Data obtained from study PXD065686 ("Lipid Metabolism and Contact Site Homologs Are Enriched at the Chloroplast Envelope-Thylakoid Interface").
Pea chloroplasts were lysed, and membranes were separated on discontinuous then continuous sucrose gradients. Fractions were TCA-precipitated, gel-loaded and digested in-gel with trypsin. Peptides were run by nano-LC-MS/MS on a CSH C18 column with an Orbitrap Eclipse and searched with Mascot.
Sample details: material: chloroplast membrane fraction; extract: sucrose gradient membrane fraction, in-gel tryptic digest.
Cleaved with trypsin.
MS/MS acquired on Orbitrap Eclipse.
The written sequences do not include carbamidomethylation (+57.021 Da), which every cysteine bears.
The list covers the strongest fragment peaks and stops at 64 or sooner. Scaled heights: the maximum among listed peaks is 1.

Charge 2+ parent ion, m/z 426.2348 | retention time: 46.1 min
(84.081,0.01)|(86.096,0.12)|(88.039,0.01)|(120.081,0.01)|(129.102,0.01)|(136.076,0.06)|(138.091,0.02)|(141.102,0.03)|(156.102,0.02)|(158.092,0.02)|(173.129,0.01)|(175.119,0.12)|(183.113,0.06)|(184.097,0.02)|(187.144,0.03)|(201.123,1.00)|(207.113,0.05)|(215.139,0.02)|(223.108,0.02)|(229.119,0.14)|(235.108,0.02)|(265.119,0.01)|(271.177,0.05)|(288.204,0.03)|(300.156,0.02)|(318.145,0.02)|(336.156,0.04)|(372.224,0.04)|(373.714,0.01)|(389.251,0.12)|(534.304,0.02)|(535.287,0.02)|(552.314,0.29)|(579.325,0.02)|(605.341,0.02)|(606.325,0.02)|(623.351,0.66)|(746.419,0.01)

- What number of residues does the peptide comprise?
  It has 7 residues.

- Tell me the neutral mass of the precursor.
  850.455 Da, found by subtracting 1.00728 from the m/z and multiplying the difference by 2.

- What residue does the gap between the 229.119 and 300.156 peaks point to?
  Measured gap 71.037 versus residue mass 71.037: a match to alanine (A).

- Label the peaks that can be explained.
  175.119 is y1 +R | 288.204 is y2 +L | 389.251 is y3 +T | 552.314 is y4 +Y | 623.351 is y5 +A | 229.119 is b2 +DL | 300.156 is b3 +A | 158.092 is y1-NH3 | 271.177 is y2-NH3 | 372.224 is y3-NH3 | 534.304 is y4-H2O | 535.287 is y4-NH3 | 605.341 is y5-H2O | 606.325 is y5-NH3 | 88.039 is a1 | 201.123 is a2 | 187.144 is internal TL-CO | 207.113 is internal AY-CO | 215.139 is internal TL | 235.108 is internal AY | 265.119 is internal YT | 318.145 is internal AYT-H2O | 336.156 is internal AYT | 86.096 is immonium L/I | 136.076 is immonium Y

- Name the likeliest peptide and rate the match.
  * DLAYTLR (prob. 0.99)

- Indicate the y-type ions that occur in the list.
  y1, y2, y3, y4 and y5.

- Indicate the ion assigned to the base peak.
  At m/z 201.123: a2, corresponding to the first 2 residues (DL), charge 1+, minus CO.

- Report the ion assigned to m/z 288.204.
  Identity of m/z 288.204: y2 - the last 2 residues (LR), charge 1+.